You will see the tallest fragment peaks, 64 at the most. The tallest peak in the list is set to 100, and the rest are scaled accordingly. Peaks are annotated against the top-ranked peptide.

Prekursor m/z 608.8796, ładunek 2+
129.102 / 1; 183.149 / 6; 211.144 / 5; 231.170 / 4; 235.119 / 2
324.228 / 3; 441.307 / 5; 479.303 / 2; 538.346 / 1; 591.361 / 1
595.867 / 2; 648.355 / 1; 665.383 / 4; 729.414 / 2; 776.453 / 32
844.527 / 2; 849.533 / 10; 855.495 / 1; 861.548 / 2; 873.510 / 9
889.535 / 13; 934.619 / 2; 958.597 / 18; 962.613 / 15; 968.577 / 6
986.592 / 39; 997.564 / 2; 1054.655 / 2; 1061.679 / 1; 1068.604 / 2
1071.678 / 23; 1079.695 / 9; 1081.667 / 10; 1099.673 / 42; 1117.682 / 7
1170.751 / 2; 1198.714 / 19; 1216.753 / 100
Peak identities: y2+ 231.170; y4+ 441.307; y10+ 1079.695; b2+ 235.119; b6+ 648.355; b7+ 776.453; b8+ 873.510; b9+ 986.592; b10+ 1099.673; y10-H2O+ 1061.679; b8-H2O+ 855.495; b9-H2O+ 968.577; b10-H2O+ 1081.667; a9+ 958.597; a10+ 1071.678; precursor+ 1216.753; internal PIL 324.228
First choice: HPRISGKPILV
Posterior probability: 99%
Mods: none; Chemical formula: C56H97N17O13; Calculated mass: 1215.7452 Da; Mass error: -0.4 ppm; Cleavages seen: 7 of 10; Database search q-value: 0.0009; Observed mass: 1215.745 Da; Residues the ladder does not order: R3-G6

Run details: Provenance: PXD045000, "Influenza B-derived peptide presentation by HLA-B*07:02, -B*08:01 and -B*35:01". The sample was taken from Homo sapiens. Sample details: strain: C1R.B*07:02; material: B-lymphoblastoid cells; genotype: transfected with HLA-B*07:02; treatment: uninfected; extract: HLA class I peptides immunopurified with W6/32 antibody; fraction: pool 6. The experiment did not involve protease digestion of the sample. Measured on Q Exactive.